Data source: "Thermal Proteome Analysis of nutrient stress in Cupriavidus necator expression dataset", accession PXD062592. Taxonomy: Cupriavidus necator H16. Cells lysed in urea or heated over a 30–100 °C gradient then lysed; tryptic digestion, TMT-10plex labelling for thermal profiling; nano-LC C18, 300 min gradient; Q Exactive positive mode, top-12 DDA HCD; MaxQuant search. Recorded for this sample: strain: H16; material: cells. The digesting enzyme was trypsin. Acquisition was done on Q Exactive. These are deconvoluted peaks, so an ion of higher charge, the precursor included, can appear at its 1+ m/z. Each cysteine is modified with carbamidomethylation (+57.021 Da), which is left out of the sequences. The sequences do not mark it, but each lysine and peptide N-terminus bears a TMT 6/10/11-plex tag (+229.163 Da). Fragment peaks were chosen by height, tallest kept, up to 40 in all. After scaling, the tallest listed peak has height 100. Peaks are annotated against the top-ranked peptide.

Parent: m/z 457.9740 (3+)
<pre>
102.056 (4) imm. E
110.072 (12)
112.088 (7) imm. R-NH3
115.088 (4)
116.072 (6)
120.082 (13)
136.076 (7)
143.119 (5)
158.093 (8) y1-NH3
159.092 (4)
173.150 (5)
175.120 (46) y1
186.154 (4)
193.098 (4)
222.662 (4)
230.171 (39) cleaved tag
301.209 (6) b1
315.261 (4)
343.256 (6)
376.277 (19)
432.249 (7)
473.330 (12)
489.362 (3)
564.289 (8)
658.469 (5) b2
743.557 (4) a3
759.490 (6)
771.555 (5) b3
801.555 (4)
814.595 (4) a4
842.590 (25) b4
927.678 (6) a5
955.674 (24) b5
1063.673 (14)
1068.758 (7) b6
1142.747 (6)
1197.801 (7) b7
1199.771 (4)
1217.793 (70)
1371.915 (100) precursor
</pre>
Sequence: AKLALIER
Probability correct: 99%
Molecular formula: C57[13C]8H116N14[15N]2O15
Monoisotopic mass: 1370.9015 Da
Precursor error: -1.0 ppm
Share of listed intensity explained: 57%
From protein: Small ribosomal subunit protein uS14 (rpsN, Q0K632)
Observed mass: 1370.900 Da
Residues whose order the peaks leave open: none